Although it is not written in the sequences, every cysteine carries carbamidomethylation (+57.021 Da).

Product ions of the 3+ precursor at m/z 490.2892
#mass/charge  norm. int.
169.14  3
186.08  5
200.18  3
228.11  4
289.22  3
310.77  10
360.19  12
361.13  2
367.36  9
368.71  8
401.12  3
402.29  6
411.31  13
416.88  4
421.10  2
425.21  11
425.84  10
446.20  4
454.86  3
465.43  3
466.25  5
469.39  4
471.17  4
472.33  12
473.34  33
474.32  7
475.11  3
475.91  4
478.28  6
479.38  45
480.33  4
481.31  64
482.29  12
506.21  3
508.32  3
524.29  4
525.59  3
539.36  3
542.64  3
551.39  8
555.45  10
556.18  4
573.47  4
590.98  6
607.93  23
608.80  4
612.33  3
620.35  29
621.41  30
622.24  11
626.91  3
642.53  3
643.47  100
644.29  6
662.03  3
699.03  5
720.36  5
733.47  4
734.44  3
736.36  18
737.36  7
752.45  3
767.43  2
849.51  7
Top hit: NLKPAPDIFLAAAK - 99%
Formula: C69H113N17O18
Calculated monoisotopic mass: 1467.8449 Da
Error: +0.6 ppm
Backbone bonds with an ion: 7 of 13
From protein: Uncharacterized protein (KP509_06G023000, A0A8T2UM29)
Residues: 230-243
Species: Ceratopteris richardii
Observed mass: 1467.846 Da
Fragment ions:
b2	228.11
y3	289.22
y6(2+)	310.77
y4	360.19
y4 iso1	361.13
y7(2+)	367.36
b7(2+)	368.71
b8(2+) or y8(2+)	425.21
y5	473.34
y5 iso1	474.32
b5	524.29
b10(2+)	555.45
b11(2+)	590.98
y6	620.35
b6 or y12(2+)	621.41
y7	733.47
b7	736.36
b7 iso1	737.36
b8	849.51

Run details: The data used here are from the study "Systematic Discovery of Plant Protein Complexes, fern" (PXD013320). Sample source (organism): Ceratopteris richardii. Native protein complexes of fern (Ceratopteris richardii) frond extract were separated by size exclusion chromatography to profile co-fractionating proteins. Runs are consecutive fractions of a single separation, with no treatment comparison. Conditions of this sample: run type: fraction series; material: frond extract; extract: native extract, size exclusion chromatography. The proteins underwent trypsin digestion. Data acquired on Orbitrap Fusion. Fragment masses are of low resolution, good to about 0.5 m/z.